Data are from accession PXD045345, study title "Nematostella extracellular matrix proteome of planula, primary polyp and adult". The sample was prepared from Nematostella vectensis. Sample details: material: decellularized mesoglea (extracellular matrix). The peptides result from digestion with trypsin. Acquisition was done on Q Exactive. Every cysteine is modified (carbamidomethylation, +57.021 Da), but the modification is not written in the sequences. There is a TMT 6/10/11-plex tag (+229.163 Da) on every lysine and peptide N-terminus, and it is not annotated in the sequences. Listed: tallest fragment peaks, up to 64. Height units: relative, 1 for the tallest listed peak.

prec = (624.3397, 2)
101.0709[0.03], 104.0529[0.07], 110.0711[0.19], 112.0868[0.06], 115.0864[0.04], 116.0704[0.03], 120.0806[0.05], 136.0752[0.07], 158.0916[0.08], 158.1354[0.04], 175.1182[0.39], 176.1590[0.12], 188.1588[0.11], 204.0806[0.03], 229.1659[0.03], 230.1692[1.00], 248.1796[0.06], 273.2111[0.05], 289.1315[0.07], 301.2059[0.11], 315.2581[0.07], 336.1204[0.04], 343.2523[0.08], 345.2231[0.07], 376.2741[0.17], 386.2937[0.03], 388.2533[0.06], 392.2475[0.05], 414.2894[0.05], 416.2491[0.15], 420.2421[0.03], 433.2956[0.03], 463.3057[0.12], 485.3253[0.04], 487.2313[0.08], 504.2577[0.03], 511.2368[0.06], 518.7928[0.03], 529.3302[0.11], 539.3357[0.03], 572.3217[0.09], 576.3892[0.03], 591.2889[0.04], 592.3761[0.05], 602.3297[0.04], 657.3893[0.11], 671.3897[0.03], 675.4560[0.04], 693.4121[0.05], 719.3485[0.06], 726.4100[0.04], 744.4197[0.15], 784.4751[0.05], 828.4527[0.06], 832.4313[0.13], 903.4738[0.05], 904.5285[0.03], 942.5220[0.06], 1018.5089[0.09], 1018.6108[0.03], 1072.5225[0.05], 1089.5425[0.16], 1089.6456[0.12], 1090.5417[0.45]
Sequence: WIQSPTMR
How sure: almost certain
Mods: only the fixed ones; Calculated mass: 1246.6695 Da; Precursor error: -3.7 ppm; Share of listed intensity explained: 46%; Bonds covered: 6 of 7; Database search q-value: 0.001; Protein match: F5/8 type C domain-containing protein (NEMVEDRAFT_v1g93402, A7RUB9); Precursor neutral mass: 1246.665 Da; Order not shown by the fragments: P5-T6
Interpreted peaks: y1 at 175.1182, y4 at 504.2577, y5 at 591.2889, y6 at 719.3485, y7 at 832.4313, b1 at 416.2491, b2 at 529.3302, b3 at 657.3893, b4 at 744.4197, b6 at 942.5220, y1-NH3 at 158.0916, y2-NH3 at 289.1315, y4-NH3 at 487.2313, b4-H2O at 726.4100, a1 at 388.2533, imm Q at 101.0709, imm M at 104.0529, imm R-NH3 at 112.0868, whole tag at 230.1692